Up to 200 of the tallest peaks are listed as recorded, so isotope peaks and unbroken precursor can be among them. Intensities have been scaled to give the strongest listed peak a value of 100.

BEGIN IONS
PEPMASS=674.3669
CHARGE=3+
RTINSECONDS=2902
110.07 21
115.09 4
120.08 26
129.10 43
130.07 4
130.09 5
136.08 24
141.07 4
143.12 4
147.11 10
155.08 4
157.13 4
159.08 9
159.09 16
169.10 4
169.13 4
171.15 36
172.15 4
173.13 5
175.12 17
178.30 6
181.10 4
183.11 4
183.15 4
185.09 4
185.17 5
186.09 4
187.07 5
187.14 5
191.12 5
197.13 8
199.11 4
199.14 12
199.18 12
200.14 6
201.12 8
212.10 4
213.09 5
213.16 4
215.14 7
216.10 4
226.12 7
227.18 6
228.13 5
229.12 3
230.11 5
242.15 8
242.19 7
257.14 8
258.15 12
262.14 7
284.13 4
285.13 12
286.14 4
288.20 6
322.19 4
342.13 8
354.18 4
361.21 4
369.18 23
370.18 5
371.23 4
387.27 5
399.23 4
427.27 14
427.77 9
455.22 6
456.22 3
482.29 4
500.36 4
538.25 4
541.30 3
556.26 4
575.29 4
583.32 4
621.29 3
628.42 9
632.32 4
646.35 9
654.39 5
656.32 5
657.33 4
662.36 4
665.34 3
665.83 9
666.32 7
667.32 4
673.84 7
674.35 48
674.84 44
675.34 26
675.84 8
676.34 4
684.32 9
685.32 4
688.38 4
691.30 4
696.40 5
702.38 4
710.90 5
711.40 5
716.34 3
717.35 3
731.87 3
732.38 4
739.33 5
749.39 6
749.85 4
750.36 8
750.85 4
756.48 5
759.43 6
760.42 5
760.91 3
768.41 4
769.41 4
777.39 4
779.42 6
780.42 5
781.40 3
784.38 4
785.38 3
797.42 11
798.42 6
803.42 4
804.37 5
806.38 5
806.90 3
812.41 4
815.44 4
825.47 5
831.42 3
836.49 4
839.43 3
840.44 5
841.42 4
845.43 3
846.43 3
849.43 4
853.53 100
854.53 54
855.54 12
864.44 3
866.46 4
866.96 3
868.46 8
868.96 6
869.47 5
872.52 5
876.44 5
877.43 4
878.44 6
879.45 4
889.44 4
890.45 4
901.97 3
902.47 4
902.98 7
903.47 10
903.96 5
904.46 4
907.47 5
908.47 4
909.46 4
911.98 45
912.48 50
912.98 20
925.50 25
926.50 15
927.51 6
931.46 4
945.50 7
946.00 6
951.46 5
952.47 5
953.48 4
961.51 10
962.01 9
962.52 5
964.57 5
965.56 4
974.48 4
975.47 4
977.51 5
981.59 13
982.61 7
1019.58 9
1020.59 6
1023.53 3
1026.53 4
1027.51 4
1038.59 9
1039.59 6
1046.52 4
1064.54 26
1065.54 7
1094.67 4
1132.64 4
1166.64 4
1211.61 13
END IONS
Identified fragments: 147.11: y1 | 262.14: y2 | 361.21: y3 | 646.35: y5 | 759.43: y6 | 872.52: y7 | 1019.58: y8 | 760.91: y12++ | 868.46: y15++ | 911.98: y16++ | 961.51: y17++ | 199.14: b2 | 889.44: b9 | 575.29: b11++ | 688.38: b13++ | 129.10: y1-H2O | 130.09: y1-NH3 | 902.98: y16-H2O++ | 903.47: y16-NH3++ | 171.15: a2 | 216.10: internal GGT | 399.23: internal LLD[Carbamidomethyl] | 110.07: imm. H | 120.08: imm. F | 172.15: a2 13C | 868.96: y15++ 13C | 890.45: b9 13C | 912.48: y16++ 13C | 912.98: y16++ 13C2 | 962.01: y17++ 13C | 962.52: y17++ 13C2 | 1020.59: y8 13C
Plausible peptides:
  VVSGGTHNHLFLLD[Carbamidomethyl]LVDK	0.65
  VVSGGTHNHLFLLDLVD[Carbamidomethyl]K	0.05
These differ only in where the modification sits.
Observed mass: 2020.079 Da

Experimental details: Enzyme: trypsin. Acquired on Orbitrap Fusion Lumos with HCD.